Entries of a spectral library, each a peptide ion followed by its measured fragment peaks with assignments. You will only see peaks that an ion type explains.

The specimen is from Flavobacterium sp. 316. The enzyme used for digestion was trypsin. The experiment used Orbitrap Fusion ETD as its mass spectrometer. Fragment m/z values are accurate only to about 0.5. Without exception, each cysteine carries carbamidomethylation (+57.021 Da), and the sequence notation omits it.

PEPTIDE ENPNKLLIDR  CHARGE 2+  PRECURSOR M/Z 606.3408
157.14	13% (y1-H2O)
175.10	56% (y1)
216.14	17% (a2)
226.12	43% (b2-H2O)
244.21	32% (b2)
290.24	17% (y2)
323.21	33% (b3-H2O)
341.22	14% (b3)
379.39	12% (y6²⁺)
403.31	30% (y3)
436.57	22% (y7²⁺)
484.98	88% (y8²⁺)
516.38	100% (y4)
597.66	48% (parent-H2O²⁺)
629.44	80% (y5)
630.36	28% (y5 M+1)
757.50	45% (y6)
758.56	22% (y6 M+1)
871.59	29% (y7)
872.51	17% (y7 M+1)
968.59	60% (y8)
969.62	38% (y8 M+1)
Confidence: 0.99

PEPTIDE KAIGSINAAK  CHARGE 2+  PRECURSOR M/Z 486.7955
129.16	100% (y1-H2O)
147.12	16% (y1)
182.14	4% (b2-H2O)
183.17	13% (b2-NH3)
200.17	13% (b2)
218.20	7% (y2)
289.17	5% (y3)
295.23	7% (b3-H2O)
313.21	5% (b3)
386.20	5% (y4-NH3)
403.22	11% (y4)
660.30	19% (y7)
684.43	5% (b7)
773.46	24% (y8)
774.46	12% (y8 M+1)
844.52	17% (y9)
845.49	11% (y9 M+1)
Confidence: 0.99

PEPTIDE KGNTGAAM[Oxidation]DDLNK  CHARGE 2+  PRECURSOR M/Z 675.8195
129.21	100% (y1-H2O)
147.08	32% (y1)
186.16	9% (b2)
244.08	19% (y2-NH3)
261.17	38% (y2)
300.21	5% (b3)
357.22	6% (y3-NH3)
374.25	15% (y3)
384.27	9% (b4-NH3)
458.33	6% (b5)
489.27	10% (y4)
862.40	6% (b9)
950.43	8% (y9)
959.47	5% (b10-H2O)
960.37	7% (b10-NH3)
977.50	20% (b10)
978.39	16% (b10 M+1)
1073.39	6% (b11-NH3)
1090.56	6% (b11)
1205.52	15% (y12-NH3)
1222.57	7% (y12)
Confidence: 0.99

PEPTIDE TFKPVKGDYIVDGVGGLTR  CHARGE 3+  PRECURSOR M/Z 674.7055
136.12	24% (imm. Y)
175.11	16% (y1)
221.21	77% (a2)
249.12	17% (b2)
259.16	9% (y2-NH3)
276.19	13% (y2)
437.43	19% (y9²⁺ or b8²⁺)
446.31	12% (y4)
503.33	65% (y5)
504.46	22% (y5 M+1)
602.43	17% (y6)
659.48	78% (y7)
660.43	44% (y7 M+1)
725.66	11% (y14²⁺)
774.45	100% (y8)
775.41	43% (y8 M+1)
823.69	10% (y16²⁺)
873.50	70% (y9 or b8)
986.62	9% (y10)
1036.53	10% (b9)
1149.61	15% (y11 or b10)
1321.60	8% (y13)
Confidence: 0.99